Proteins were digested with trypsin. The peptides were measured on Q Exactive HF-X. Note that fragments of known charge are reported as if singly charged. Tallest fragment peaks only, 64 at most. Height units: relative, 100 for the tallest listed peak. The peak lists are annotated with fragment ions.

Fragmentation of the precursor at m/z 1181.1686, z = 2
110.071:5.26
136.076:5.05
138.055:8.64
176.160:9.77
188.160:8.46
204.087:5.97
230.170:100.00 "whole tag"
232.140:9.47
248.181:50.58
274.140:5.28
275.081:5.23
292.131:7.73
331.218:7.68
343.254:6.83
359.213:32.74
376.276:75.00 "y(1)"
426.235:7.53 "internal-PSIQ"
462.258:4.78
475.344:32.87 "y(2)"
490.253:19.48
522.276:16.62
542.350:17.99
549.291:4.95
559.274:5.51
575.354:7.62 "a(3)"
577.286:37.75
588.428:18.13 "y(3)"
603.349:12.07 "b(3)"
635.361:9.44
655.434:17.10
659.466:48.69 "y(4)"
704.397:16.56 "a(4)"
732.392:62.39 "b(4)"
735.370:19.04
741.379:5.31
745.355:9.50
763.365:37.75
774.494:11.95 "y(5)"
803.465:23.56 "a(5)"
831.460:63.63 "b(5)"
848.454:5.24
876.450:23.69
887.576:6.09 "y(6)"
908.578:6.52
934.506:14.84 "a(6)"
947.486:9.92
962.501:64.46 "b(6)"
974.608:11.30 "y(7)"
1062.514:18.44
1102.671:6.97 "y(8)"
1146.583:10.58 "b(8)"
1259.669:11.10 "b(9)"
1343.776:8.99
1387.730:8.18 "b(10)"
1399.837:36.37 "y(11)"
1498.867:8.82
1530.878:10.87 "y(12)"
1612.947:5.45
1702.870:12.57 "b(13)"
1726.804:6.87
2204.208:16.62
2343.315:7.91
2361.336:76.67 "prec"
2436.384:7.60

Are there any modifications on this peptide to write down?
Yes, list a TMT 6/10/11-plex tag on K3 and a TMT 6/10/11-plex tag on K17.

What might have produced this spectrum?
MNK[+229.1629]EVMPSIQSLDALVK[+229.1629]
How sure: 99%